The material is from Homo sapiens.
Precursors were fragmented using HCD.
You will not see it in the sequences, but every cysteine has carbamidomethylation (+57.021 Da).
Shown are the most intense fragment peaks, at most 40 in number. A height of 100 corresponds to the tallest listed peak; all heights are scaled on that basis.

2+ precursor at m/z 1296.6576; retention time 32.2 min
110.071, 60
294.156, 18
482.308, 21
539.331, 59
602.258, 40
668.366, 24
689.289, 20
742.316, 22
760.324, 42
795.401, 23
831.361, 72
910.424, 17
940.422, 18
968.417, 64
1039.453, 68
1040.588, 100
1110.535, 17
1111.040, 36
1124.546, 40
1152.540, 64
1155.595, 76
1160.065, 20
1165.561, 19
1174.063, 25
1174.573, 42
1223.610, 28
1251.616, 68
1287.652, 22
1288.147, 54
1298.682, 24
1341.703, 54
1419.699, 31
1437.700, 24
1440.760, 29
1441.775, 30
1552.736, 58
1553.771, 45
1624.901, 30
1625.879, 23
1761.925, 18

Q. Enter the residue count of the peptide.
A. 25 residues.

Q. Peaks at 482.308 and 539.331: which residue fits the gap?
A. Taking the difference yields 57.023, in agreement with glycine (G), residue mass 57.021.

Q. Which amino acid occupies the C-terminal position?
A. Lysine [K].

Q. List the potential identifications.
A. FSTHESAAHAIVSVN(deam)GTTIEGHVVK
Match probability: 0.99
Close rivals: none found

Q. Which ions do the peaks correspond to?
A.
- y4, 482.308
- y5 +G, 539.331
- y6 +E, 668.366
- y10, 1040.588
- y11 +N(deam), 1155.595
- y13 +SV, 1341.703
- y14 +V, 1440.760
- y16 +AI, 1624.901
- y17 +H, 1761.925
- b5, 602.258
- b6 +S, 689.289
- b7 +A, 760.324
- b8 +A, 831.361
- b9 +H, 968.417
- b10 +A, 1039.453
- b11 +I, 1152.540
- b12 +V, 1251.616
- b14 +SV, 1437.700
- b15 +N(deam), 1552.736
- b22++, 1124.546
- b23++ +V, 1174.063
- b24++ +V, 1223.610
- b7-H2O, 742.316
- b14-H2O, 1419.699
- b23-NH3++, 1165.561
- a9, 940.422
- precursor-H2O++, 1287.652
- precursor-NH3++, 1288.147
- internal-GHV, 294.156
- H immonium, 110.071
- b23++ M+1, 1174.573
- y14 M+1, 1441.775

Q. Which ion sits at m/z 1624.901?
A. Ion: y16. m/z: 1624.901. Corresponds to the last 16 residues (AIVSVNGTTIEGHVVK), charge 1+.

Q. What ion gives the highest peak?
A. The peak at m/z 1040.588 is the ion y10, which here means the last 10 residues (GTTIEGHVVK), charge 1+.

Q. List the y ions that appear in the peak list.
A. y4, y5, y6, y10, y11, y13, y14, y16 and y17.

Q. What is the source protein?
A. Nucleolysin TIAR (TIAL1, Q01085), residues 247 to 271.